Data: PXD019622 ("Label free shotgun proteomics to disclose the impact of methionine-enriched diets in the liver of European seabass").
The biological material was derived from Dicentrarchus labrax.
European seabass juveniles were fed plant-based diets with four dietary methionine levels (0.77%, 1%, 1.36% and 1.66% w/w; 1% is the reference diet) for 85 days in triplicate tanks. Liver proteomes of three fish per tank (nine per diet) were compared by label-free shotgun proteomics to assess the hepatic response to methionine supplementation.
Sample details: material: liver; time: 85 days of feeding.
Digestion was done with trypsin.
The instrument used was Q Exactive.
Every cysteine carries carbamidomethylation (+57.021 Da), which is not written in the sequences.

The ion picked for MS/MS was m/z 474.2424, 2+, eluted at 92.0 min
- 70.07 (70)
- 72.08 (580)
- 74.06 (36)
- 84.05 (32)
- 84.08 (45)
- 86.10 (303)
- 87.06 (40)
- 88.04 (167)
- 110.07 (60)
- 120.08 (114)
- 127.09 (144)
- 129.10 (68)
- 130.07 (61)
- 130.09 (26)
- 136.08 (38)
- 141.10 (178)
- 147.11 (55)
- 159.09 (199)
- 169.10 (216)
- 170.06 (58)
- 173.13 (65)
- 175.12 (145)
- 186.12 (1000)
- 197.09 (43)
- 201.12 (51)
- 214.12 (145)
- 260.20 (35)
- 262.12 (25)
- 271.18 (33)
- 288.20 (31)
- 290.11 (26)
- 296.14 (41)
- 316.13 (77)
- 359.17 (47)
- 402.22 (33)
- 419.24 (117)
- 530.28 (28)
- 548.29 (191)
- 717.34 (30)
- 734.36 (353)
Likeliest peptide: NVWEMLR
P(correct): 0.99
Calculated monoisotopic mass: 946.4695 Da
Share of listed intensity explained: 68%
Bond coverage: 5 of 6
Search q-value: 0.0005
Protein match: Epoxide hydrolase (ephx5, A0A8C4D8I4)
Neutral mass: 946.470 Da
Residues the ladder does not order: N1-V2
Fragment ions:
a2	186.12
Imm-V	72.08
y5	734.36
Imm-L/I	86.10
Imm-W	159.09
y4	548.29
y1	175.12
b2	214.12
y3	419.24
int(WE)	316.13
y5-17^2	359.17
b2-17	197.09
a1	87.06
y3-17	402.22
y2-17	271.18
Imm-E-18	84.05
y2	288.20
y5-17	717.34
y4-18	530.28